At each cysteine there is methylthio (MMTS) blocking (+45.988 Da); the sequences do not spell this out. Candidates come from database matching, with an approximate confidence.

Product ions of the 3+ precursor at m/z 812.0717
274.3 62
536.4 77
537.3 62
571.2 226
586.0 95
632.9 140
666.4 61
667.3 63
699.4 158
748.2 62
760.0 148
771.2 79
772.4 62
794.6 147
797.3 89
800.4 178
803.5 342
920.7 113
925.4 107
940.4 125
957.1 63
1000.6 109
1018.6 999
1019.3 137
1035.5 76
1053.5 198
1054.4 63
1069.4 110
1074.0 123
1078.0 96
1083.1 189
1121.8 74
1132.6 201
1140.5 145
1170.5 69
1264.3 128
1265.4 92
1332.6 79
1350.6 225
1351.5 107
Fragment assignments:
1264.3,y12
632.9,y12++
920.7,y17++
1018.6,y19++ +PV
1083.1,y20++ +E
1132.6,y21++ +V
536.4,b10++
1170.5,b11 +V
586.0,b11++
1078.0,b20++
1121.8,b21++ +S
1074.0,y20-H2O++
803.5,b8-H2O
1053.5,b10-H2O
1069.4,b20-H2O++ or b20-NH3++
1054.4,b10-H2O M+1
1265.4,y12 M+1
Peptide call: VAVEPVPEHLVPGKSEEVEESSS, highly likely
Elemental formula: C105H168N26O40; Matched intensity: 55%; Cleavages seen: 8 of 22; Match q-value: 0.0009; Taxon: Bemisia tabaci; Observed mass: 2433.193 Da

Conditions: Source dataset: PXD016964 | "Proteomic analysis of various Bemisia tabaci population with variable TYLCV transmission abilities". Sample source (organism): Bemisia tabaci. The proteins underwent trypsin digestion. Acquisition instrument: LTQ Orbitrap Velos. Fragment tolerance: 0.5 m/z.